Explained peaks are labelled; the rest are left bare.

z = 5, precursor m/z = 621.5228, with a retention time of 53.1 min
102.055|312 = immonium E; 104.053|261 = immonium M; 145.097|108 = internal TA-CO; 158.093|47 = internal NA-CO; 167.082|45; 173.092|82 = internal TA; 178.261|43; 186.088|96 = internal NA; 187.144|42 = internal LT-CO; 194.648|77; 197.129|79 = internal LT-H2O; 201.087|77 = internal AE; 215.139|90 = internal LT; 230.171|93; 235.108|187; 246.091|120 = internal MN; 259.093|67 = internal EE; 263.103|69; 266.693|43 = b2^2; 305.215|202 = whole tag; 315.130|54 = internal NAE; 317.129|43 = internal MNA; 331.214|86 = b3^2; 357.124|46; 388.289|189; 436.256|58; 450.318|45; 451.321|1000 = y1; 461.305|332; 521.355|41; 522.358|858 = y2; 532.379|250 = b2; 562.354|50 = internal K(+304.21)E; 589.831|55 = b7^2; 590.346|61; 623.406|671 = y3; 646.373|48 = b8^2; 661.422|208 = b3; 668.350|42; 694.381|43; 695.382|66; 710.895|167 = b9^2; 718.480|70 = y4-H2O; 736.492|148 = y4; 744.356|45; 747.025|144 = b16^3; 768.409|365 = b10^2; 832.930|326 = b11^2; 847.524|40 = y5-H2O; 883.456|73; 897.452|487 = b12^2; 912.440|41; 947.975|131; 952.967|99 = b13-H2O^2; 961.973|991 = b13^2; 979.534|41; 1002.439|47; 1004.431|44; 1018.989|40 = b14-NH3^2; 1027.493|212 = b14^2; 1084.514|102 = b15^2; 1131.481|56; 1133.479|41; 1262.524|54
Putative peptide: VK(+304.21)EMTERLEDEEEMNAELTAK(+304.21) - 99%
Modified residues: a TMTpro tag on K2 and a TMTpro tag on K21 | Elemental formula: C118[13C]14H221N29[15N]4O47S2 | Theoretical neutral mass: 3102.5710 Da | Mass error: +2.1 ppm | Explained intensity: 80% | Cleavages seen: 16 of 20 | Neutral mass: 3102.578 Da

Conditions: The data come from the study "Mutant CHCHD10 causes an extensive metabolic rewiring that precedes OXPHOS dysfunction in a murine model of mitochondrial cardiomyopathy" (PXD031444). Species: Mus musculus. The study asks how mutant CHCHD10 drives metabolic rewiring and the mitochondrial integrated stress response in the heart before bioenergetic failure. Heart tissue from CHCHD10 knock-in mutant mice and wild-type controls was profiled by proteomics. The sample: material: heart. Peptides were generated by digestion with trypsin. Instrument and fragmentation method: Orbitrap Fusion Lumos, HCD.